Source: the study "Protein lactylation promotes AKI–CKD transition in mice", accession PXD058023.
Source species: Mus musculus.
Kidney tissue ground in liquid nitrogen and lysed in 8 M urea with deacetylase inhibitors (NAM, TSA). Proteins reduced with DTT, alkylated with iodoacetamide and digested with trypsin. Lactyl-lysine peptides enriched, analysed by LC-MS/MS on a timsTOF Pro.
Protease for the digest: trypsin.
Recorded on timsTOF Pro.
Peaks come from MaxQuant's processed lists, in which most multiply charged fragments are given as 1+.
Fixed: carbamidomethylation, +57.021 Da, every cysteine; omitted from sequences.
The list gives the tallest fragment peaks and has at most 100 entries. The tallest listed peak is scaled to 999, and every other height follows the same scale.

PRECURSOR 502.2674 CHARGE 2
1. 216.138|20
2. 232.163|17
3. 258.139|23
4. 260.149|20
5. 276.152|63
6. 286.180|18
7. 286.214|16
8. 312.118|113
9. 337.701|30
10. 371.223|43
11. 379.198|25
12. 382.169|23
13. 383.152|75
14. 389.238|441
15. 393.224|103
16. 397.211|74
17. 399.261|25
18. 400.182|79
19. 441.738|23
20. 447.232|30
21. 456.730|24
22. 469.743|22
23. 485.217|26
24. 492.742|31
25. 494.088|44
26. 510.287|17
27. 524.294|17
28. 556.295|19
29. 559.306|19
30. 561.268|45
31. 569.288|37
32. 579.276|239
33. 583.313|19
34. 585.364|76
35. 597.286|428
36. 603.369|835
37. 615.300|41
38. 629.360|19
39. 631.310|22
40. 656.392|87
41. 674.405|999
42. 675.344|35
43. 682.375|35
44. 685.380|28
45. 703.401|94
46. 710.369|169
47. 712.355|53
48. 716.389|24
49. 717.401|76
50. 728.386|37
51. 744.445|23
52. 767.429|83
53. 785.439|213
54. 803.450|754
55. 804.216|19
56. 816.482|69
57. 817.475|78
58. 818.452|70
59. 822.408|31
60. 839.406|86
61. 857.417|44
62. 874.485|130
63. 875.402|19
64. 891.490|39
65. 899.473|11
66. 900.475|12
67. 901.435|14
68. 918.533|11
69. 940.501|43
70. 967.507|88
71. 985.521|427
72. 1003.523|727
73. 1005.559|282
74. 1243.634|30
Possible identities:
1. EAEAK(hib)LEK | 90%
Molecular formula: C43H74N10O17; Matched intensity: 67%; Species: Mus musculus; Residues whose order the peaks leave open: none
Peak identities: 276.152: y2; 312.118: b3-H2O; 371.223: y3-H2O; 383.152: b4-H2O; 389.238: y3; 393.224: y6-H2O²⁺; 399.261: int AK(hib)L; 585.364: y4-H2O; 597.286: b5-H2O; 603.369: y4; 615.300: b5; 656.392: y5-H2O; 674.405: y5; 710.369: b6-H2O; 728.386: b6; 785.439: y6-H2O; 803.450: y6; 839.406: b7-H2O; 857.417: b7; 874.485: y7; 1003.523: prec